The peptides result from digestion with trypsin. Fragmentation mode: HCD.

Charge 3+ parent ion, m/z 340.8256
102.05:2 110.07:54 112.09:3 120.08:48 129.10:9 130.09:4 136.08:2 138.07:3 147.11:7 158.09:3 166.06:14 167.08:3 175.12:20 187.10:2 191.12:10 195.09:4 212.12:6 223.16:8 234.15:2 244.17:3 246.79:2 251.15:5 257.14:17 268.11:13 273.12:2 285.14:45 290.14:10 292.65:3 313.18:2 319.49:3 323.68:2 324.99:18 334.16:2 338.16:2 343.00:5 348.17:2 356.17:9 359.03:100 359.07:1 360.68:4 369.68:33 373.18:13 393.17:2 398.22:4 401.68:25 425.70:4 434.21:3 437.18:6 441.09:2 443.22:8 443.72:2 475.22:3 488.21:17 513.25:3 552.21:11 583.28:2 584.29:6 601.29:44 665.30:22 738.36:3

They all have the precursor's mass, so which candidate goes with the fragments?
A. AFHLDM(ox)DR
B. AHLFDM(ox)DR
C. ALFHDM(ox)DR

Best fit: A
How many b and y ions match? 9 for A, 6 for B and 6 for C.

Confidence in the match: almost certain
Fragment assignments:
175.12  y1
290.14  y2
437.18  y3
552.21  y4
665.30  y5
401.68  y6++
475.22  y7++
356.17  b3
584.29  b5
158.09  y1-NH3
273.12  y2-NH3
373.18  y3-CH4SO
488.21  y4-CH4SO
601.29  y5-CH4SO
738.36  y6-CH4SO
369.68  y6-CH4SO++
393.17  y6-NH3++
443.22  y7-CH4SO++
338.16  b3-H2O
191.12  a2
319.49  p-CH4SO+++
398.22  int. FHL
513.25  int. FHLD
110.07  immonium H
112.09  immonium R-NH3
120.08  immonium F